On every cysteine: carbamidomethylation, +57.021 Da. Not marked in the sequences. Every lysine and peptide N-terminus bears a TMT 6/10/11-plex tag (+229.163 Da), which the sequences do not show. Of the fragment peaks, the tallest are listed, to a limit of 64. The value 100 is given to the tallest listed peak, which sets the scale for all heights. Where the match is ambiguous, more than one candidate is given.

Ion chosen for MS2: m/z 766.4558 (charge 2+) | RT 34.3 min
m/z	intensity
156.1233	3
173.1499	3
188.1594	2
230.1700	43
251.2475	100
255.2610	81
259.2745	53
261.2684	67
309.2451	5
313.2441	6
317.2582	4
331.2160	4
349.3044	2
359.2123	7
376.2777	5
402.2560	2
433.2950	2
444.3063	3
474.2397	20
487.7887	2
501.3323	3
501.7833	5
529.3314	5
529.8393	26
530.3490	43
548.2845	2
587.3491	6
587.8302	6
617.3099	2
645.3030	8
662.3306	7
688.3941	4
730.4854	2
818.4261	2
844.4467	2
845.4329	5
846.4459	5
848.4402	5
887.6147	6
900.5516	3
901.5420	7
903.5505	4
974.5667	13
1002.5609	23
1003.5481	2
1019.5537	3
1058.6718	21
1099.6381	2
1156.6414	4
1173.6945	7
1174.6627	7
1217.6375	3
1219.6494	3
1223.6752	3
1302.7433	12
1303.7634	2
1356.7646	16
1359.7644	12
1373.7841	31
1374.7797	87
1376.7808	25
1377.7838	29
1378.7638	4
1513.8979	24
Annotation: intact tag at 230.1700; y3 at 530.3490; y6++ at 529.8393; b5 at 1002.5609; y6 at 1058.6718; b2 at 474.2397; a5 at 974.5667; b4 at 645.3030; b1 at 359.2123; y7 at 1173.6945; y7++ at 587.3491; y4 at 887.6147; y1 at 376.2777; internal-GNK at 529.3314; b5++ at 501.7833; b7 at 1156.6414; a1 at 331.2160; y4++ at 444.3063; y5++ at 501.3323; y2 at 433.2950; a4 at 617.3099
Assignment: EDGNKPGK
Estimated probability: 0.99
Modifications: only the fixed ones
Chemical formula: C58[13C]12H117N14[15N]3O20
Calculated mass: 1530.8974 Da
Precursor mass error: -0.3 ppm
Intensity explained: 28%
Bond coverage: 7 of 7
Protein: Immunoglobulin G-binding protein A (spa, P38507)
Protein's organism: Staphylococcus aureus
Measured neutral mass: 1530.897 Da

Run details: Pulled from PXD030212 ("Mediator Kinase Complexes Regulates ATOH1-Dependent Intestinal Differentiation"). The sample under study is from Mus musculus. Peptides were generated by digestion with trypsin. MS used: Orbitrap Exploris 480.